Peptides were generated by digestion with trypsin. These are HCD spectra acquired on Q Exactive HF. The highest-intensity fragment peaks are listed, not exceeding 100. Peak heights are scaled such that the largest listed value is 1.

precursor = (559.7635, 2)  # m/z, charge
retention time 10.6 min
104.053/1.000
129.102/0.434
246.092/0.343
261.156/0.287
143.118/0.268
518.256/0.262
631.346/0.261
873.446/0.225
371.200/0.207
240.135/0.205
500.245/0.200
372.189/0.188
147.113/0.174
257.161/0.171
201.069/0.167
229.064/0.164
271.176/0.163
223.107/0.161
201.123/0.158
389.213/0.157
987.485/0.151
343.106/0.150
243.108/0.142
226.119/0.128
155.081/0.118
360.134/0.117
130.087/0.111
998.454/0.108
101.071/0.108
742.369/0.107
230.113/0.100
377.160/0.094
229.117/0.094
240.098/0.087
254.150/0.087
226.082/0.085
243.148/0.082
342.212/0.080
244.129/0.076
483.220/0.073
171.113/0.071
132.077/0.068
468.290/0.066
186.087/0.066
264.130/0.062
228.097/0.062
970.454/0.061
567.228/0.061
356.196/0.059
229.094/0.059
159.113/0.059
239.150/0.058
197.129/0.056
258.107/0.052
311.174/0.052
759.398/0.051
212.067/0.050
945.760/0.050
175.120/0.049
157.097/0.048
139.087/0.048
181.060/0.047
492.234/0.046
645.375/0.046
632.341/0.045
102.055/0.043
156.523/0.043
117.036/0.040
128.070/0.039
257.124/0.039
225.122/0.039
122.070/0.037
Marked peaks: 147.113 y1 +K, 261.156 y2 +N, 389.213 y3 +Q, 518.256 y4 +E, 631.346 y5 +L, 759.398 y6 +Q, 873.446 y7 +N, 987.485 y8 +N, 246.092 b2 +MN, 360.134 b3 +N, 129.102 y1-H2O, 130.087 y1-NH3, 244.129 y2-NH3, 372.189 y3-NH3, 500.245 y4-H2O, 742.369 y6-NH3, 371.200 y6-H2O(2+), 970.454 y8-NH3, 229.064 b2-NH3, 343.106 b3-NH3, 229.094 internal NN, 230.113 internal EQ-CO, 240.098 internal EQ-H2O, 243.108 internal NQ, 258.107 internal EQ, 356.196 internal NQL, 101.071 Q immonium, 102.055 E immonium, 104.053 M immonium
Candidates, best first:
* MNNQLEQNK (confidence 0.90)
Chemical formula: C44H75N15O17S | Monoisotopic mass: 1117.5186 Da | Bonds covered: 8 of 8 | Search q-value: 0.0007 | Precursor neutral mass: 1117.512 Da